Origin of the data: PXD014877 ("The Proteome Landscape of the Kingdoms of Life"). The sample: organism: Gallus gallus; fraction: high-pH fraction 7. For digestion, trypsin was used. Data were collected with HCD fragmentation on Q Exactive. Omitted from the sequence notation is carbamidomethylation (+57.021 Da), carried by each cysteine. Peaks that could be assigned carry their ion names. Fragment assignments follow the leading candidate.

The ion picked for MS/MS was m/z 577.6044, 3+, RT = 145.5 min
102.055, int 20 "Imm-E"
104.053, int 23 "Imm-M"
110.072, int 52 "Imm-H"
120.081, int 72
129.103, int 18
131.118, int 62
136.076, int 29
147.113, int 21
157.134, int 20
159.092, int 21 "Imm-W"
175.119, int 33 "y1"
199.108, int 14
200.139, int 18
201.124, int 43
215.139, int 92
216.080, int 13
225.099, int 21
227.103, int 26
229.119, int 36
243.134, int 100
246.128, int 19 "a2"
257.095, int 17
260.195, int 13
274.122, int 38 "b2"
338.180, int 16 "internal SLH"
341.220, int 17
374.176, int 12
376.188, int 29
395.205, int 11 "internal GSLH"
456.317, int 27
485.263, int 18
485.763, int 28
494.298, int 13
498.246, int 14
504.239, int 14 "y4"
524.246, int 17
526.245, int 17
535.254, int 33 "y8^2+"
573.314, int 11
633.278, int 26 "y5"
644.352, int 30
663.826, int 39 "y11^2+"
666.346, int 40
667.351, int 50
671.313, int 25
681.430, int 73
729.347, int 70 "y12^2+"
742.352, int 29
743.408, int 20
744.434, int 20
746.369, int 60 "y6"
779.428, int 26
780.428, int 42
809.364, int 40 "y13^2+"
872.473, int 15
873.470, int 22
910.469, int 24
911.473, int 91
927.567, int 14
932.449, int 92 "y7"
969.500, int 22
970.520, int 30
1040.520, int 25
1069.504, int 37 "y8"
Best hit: LCMGSLHWLEEAER
Estimated confidence: very high, 99%
Modified residues: only the fixed ones; Calculated monoisotopic mass: 1729.7916 Da; Error: -0.1 ppm; Matched intensity: 31%; Cleavages seen: 9 of 13; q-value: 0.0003; Residues whose order the peaks leave open: G4-L6, E11-E13
Another precursor seems to contribute: LEMLGDSFLK, 2+, precursor 576.80. Ions: y1 (147.11), b2 (243.13), y2 (260.20), b3 (374.18), y4 (494.30), y6 (666.35), y7 (779.43), y8 (910.47)